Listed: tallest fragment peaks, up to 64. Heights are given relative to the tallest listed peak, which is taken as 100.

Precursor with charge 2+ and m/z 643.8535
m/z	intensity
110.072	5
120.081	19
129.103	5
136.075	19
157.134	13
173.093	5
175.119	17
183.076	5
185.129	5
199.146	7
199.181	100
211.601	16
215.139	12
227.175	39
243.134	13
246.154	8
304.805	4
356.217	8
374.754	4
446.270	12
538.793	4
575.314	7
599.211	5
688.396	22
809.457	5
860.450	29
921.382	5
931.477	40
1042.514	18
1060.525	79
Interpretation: LIEAGDLESIAR (99%)
Formula: C55H95N15O20
Explained intensity: 80%
Bond coverage: 8 of 11
Measured neutral mass: 1285.692 Da
Peak assignments:
m/z 175.119: y1
m/z 246.154: y2
m/z 446.270: y4
m/z 575.314: y5
m/z 688.396: y6
m/z 860.450: y8
m/z 931.477: y9
m/z 1060.525: y10
m/z 227.175: b2
m/z 356.217: b3
m/z 1042.514: y10-H2O
m/z 199.181: a2
m/z 157.134: int(IA-CO)
m/z 185.129: int(IA)
m/z 215.139: int(IE-CO)
m/z 243.134: int(IE)

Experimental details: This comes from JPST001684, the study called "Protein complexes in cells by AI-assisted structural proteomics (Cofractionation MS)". The sample under study is from Bacillus subtilis subsp. subtilis str. 168. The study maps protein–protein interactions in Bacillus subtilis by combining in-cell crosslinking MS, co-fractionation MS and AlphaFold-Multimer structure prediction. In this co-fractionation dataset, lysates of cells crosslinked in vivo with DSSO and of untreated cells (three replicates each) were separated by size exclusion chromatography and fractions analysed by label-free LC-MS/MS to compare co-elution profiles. Experimental condition: strain: 168. Cleaved with trypsin. Run on Q Exactive.